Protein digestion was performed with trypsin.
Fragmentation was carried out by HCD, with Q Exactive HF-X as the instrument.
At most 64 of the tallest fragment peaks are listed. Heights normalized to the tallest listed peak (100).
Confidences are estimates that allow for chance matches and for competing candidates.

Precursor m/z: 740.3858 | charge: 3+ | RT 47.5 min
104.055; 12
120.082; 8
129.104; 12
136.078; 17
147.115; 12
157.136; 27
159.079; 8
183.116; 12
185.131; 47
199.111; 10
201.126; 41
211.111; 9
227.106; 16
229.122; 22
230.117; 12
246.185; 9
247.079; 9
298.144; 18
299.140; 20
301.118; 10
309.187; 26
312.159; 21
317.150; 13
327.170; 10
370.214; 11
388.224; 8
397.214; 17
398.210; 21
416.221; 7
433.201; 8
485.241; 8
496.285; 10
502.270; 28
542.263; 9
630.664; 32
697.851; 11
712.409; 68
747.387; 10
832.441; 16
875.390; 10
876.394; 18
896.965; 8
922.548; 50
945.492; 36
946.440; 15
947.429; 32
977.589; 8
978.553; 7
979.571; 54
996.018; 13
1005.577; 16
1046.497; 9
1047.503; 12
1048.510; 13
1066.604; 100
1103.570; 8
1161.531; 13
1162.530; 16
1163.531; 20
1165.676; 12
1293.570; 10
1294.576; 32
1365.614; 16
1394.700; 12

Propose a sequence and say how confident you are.
EVTPEAVVYQENDELKEVK, 99%

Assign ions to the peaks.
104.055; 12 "?"
120.082; 8 "?"
129.104; 12 "y1-H2O"
136.078; 17 "Imm-Y"
147.115; 12 "y1"
157.136; 27 "?"
159.079; 8 "?"
183.116; 12 "?"
185.131; 47 "?"
199.111; 10 "?"
201.126; 41 "a2"
211.111; 9 "b2-H2O"
227.106; 16 "?"
229.122; 22 "b2"
230.117; 12 "?"
246.185; 9 "y2"
247.079; 9 "?"
298.144; 18 "internal PEA"
299.140; 20 "?"
301.118; 10 "?"
309.187; 26 "?"
312.159; 21 "b3-H2O"
317.150; 13 "?"
327.170; 10 "?"
370.214; 11 "?"
388.224; 8 "?"
397.214; 17 "internal PEAV"
398.210; 21 "?"
416.221; 7 "?"
433.201; 8 "?"
485.241; 8 "?"
496.285; 10 "internal PEAVV"
502.270; 28 "?"
542.263; 9 "?"
630.664; 32 "y16 3+"
697.851; 11 "y11 2+"
712.409; 68 "?"
747.387; 10 "y12 2+"
832.441; 16 "y14 2+"
875.390; 10 "?"
876.394; 18 "?"
896.965; 8 "y15 2+"
922.548; 50 "?"
945.492; 36 "y16 2+"
946.440; 15 "?"
947.429; 32 "?"
977.589; 8 "?"
978.553; 7 "?"
979.571; 54 "?"
996.018; 13 "y17 2+"
1005.577; 16 "?"
1046.497; 9 "?"
1047.503; 12 "?"
1048.510; 13 "?"
1066.604; 100 "?"
1103.570; 8 "y9"
1161.531; 13 "?"
1162.530; 16 "?"
1163.531; 20 "?"
1165.676; 12 "?"
1293.570; 10 "?"
1294.576; 32 "?"
1365.614; 16 "?"
1394.700; 12 "y11"